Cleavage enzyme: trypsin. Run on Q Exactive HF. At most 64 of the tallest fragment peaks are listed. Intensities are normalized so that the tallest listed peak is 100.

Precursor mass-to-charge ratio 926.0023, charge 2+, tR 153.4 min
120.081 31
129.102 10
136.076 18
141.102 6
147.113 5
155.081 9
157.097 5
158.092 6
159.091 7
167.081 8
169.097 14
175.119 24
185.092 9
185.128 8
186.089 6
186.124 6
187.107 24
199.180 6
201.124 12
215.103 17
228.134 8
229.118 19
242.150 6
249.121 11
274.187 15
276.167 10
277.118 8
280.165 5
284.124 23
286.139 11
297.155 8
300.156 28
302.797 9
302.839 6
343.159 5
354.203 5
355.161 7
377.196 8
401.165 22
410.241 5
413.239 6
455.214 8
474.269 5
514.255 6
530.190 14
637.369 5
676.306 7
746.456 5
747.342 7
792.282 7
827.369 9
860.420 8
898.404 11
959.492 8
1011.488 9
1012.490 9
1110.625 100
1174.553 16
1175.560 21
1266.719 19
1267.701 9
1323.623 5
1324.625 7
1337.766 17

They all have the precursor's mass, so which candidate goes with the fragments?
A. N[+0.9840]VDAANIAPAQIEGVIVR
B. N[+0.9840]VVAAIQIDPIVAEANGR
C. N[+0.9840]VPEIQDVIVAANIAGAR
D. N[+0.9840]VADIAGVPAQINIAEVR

Answer: D
The b and y ion matches total 4 for A, 2 for B, 2 for C and 10 for D.

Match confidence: 98%
Fragment ions: 175.12 y1 | 274.19 y2 | 474.27 y4 | 1110.63 y10 | 1266.72 y12 | 1337.77 y13 | 215.10 b2 | 286.14 b3 | 401.17 b4 | 514.26 b5 | 158.09 y1-NH3 | 187.11 a2 | 228.13 int AGV | 242.15 int IAG | 297.16 int PAQ | 300.16 int ADI | 410.24 int PAQI | 413.24 int IAEV | 637.37 int PAQINI